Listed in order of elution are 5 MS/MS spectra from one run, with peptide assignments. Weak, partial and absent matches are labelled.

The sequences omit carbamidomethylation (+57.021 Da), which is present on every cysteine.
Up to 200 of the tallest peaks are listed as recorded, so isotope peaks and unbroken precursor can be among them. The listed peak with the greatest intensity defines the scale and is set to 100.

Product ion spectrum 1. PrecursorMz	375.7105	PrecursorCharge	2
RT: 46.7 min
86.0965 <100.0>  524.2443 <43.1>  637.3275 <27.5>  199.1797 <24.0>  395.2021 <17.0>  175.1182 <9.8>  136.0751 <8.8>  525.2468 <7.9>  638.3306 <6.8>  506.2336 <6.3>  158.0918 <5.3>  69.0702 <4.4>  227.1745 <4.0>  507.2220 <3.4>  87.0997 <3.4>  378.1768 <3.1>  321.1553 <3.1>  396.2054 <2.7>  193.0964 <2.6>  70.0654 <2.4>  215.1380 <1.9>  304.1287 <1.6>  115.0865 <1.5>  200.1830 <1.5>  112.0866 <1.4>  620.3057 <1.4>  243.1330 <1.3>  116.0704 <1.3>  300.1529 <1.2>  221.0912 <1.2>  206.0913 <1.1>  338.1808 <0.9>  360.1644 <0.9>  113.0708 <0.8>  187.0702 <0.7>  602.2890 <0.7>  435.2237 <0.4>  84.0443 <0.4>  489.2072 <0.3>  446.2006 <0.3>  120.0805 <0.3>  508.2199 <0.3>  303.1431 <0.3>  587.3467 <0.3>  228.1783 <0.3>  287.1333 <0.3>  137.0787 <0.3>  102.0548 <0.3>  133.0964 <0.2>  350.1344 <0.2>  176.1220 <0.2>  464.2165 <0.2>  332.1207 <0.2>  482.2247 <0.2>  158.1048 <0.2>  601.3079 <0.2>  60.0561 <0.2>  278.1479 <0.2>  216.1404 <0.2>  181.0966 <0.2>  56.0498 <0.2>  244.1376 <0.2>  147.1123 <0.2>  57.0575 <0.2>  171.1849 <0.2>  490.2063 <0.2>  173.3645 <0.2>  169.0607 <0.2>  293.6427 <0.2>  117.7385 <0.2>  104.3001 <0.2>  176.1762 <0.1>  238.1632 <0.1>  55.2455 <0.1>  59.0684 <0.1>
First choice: unassigned
Measured neutral mass: 749.406 Da

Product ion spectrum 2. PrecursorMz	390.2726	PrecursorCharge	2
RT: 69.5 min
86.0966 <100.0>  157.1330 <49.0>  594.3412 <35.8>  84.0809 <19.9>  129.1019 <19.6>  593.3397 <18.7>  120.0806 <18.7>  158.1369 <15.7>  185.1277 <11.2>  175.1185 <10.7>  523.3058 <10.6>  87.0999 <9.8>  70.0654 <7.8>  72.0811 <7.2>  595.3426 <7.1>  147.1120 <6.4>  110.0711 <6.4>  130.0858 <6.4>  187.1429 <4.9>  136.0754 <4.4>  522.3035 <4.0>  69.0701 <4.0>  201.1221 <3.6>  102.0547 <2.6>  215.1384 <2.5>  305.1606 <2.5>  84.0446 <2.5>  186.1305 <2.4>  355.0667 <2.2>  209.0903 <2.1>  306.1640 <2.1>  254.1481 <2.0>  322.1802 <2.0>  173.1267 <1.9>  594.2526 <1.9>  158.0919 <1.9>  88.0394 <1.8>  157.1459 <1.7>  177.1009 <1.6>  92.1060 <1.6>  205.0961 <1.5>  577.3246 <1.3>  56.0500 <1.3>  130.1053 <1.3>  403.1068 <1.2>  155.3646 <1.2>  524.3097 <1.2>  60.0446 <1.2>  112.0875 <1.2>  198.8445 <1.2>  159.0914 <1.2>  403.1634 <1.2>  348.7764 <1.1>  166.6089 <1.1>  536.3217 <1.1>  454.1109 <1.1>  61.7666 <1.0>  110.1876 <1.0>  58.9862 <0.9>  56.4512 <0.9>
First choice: no reliable match
Measured neutral mass: 778.531 Da

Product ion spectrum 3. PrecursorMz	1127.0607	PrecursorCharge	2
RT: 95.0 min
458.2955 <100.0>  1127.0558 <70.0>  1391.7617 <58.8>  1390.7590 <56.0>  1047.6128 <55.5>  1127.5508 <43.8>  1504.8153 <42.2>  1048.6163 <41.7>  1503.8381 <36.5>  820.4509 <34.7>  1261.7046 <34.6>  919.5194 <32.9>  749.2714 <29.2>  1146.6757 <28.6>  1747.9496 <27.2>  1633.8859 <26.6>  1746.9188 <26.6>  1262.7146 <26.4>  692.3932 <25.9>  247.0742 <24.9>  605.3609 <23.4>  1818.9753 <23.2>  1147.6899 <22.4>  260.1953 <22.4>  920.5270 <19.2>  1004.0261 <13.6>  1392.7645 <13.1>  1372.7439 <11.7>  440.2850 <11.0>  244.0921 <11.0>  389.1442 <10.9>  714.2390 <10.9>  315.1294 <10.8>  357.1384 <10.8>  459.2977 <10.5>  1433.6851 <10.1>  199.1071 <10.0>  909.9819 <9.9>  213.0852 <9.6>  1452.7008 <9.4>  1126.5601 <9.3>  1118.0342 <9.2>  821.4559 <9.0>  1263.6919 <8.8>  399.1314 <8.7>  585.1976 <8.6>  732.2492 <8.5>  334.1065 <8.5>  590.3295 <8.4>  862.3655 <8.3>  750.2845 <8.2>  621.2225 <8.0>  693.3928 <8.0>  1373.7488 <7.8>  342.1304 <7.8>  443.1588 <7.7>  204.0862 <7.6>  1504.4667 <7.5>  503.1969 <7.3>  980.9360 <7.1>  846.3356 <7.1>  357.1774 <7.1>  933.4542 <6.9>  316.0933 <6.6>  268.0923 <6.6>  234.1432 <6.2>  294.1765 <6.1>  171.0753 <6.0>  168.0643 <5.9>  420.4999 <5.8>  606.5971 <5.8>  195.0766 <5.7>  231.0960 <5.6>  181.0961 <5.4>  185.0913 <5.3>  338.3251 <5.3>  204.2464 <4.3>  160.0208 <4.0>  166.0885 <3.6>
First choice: no reliable match
Measured neutral mass: 2252.107 Da

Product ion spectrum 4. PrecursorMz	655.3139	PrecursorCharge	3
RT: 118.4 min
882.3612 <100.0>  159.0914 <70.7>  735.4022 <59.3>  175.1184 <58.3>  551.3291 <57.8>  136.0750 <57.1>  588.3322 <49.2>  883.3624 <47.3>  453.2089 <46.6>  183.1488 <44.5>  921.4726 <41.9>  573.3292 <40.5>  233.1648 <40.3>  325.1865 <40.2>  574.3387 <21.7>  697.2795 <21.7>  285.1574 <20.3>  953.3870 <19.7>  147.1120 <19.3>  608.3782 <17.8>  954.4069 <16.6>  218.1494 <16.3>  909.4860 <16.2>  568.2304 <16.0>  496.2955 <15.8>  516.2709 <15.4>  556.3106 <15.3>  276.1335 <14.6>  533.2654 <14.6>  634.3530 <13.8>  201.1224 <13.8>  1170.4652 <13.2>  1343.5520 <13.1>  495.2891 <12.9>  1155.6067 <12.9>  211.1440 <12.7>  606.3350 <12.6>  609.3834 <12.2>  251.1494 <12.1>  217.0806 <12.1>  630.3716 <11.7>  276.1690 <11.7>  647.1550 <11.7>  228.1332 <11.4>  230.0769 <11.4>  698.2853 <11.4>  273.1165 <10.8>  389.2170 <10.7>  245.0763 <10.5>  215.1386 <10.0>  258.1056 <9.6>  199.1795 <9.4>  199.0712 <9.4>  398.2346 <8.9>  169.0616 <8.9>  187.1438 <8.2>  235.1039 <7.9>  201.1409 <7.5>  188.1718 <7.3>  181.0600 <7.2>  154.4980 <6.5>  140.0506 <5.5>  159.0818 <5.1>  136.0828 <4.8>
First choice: no confident match
Measured neutral mass: 1962.920 Da

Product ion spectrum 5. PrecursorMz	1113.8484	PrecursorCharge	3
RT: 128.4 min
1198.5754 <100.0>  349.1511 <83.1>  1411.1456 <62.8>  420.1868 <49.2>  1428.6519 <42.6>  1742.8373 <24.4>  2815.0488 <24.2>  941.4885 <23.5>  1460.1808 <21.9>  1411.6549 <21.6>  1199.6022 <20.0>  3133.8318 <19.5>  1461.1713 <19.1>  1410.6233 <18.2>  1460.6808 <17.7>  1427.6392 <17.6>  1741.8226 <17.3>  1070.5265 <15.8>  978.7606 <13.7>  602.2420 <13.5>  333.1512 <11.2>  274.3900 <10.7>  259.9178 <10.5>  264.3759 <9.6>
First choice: no peptide assigned
Measured neutral mass: 3338.523 Da

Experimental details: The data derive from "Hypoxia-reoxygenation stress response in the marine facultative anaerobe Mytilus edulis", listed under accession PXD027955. Source species: Mytilus edulis. The enzyme used for digestion was trypsin. The mass spectrometer was Q Exactive.